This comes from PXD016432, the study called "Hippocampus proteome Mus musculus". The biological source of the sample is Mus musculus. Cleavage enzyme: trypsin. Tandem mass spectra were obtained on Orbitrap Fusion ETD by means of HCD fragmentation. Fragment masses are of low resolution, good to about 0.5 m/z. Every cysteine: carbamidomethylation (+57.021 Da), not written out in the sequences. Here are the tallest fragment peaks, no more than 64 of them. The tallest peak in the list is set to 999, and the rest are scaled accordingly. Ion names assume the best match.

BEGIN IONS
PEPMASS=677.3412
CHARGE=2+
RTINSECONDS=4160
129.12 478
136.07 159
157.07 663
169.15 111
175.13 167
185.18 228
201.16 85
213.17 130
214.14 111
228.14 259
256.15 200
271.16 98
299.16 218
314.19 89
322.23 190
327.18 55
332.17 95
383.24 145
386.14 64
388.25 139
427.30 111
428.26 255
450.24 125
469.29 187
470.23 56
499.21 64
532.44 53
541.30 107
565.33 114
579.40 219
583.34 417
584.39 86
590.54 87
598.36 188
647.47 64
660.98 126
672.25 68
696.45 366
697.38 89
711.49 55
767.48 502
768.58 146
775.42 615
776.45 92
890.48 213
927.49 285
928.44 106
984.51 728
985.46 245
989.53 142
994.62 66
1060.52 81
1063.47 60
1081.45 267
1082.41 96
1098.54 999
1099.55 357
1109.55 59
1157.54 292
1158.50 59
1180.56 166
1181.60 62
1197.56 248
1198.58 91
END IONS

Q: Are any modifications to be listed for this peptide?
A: Yes; carbamylation on the N-terminus.

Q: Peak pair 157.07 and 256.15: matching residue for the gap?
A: The peaks are 99.08 apart, matching valine (V) with residue mass 99.07.

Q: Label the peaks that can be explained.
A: y1 = 175.13, y2 = 322.23, y3 = 469.29, y4 = 583.34, y5 = 696.45, y6 = 767.48, y7 = 927.49, y8 = 984.51, y9 = 1098.54, y10 = 1197.56, b1 = 157.07, b2 = 256.15, b4 = 427.30, y4-H2O = 565.33, y10-NH3 = 1180.56, a1 = 129.12, a2 = 228.14, y3 isotope = 470.23, y4 isotope = 584.39, y5 isotope = 697.38, y6 isotope = 768.58, y7 isotope = 928.44, y8 isotope = 985.46, y9 isotope = 1099.55, y10-NH3 isotope = 1181.60, y10 isotope = 1198.58

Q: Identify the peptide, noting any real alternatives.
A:
1. [Carbamyl]-LVNGCALNFFR (confidence 90%)